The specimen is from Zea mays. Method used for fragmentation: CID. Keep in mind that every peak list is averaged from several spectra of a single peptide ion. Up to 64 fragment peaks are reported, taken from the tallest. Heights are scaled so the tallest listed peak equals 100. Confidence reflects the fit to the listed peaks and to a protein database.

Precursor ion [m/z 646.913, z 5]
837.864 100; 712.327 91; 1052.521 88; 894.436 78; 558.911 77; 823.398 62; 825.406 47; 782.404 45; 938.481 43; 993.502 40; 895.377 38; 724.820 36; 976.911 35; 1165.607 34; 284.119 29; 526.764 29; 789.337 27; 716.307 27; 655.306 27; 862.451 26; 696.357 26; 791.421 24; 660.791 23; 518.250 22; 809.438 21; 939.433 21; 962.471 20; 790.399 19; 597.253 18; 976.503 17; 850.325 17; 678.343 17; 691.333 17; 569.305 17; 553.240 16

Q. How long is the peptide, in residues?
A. 28 amino acid residues.

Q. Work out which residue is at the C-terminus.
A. Arginine, written R.

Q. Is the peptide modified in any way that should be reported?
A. No, none.

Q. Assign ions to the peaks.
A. y4 518.25; b10 2+ 526.76; y14 3+ 558.91; y15 3+ 597.25; y5 655.31; y11 2+ 660.79; b7-H2O 678.34; b7 696.36; y6 712.33; y12-NH3 2+ 716.31; y12 2+ 724.82; y13 2+ 789.34; b8-H2O 791.42; b8 809.44; y7 825.41; y14 2+ 837.86; y15 2+ 895.38; b9 938.48; y8 962.47; y16 2+ 976.91; b10 1052.52; b11 1165.61

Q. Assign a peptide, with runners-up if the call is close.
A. LTSLHGSIENLIYDPEQNDEHIGHLDDR
Confidence in the match: 99%

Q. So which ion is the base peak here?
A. The peak at m/z 837.864 comes from y14 2+, that is, the last 14 residues (PEQNDEHIGHLDDR), charge 2+.

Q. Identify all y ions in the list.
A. y4, y5, y6, y7, y8, y11, y12, y13, y14, y15 and y16.

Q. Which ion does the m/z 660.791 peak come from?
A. Peak m/z 660.791 -> y11 2+: the last 11 residues (NDEHIGHLDDR), charge 2+.